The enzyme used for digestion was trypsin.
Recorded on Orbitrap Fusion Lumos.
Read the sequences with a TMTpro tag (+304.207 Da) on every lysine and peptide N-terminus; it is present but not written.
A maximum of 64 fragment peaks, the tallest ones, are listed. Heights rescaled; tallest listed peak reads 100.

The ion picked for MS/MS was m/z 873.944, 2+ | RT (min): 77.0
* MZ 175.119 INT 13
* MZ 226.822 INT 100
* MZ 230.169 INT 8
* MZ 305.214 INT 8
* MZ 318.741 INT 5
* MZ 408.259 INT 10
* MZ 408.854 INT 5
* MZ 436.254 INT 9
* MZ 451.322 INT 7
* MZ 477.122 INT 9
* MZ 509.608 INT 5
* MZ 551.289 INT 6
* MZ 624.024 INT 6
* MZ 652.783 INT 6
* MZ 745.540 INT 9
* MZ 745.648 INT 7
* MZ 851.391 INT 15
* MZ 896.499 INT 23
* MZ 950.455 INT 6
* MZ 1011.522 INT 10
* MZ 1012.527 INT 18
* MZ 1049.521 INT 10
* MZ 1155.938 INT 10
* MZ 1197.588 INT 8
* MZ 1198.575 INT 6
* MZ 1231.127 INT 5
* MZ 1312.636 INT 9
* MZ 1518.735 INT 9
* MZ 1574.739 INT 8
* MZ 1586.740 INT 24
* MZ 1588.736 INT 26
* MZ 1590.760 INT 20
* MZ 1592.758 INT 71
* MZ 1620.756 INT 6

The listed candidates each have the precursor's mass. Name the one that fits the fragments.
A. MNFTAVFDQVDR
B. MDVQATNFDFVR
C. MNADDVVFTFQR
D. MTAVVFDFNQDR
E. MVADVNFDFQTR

C. Count the b and y ions that match: 3 for A, 3 for B, 9 for C, 2 for D and 3 for E.

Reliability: almost certain, 99%
Fragment annotation:
y1: 175.119
whole tag: 305.214
a1: 408.259
b1: 436.254
y4: 551.289
b5: 851.391
y7: 896.499
b6: 950.455
y8: 1011.522
b7: 1049.521
y10: 1197.588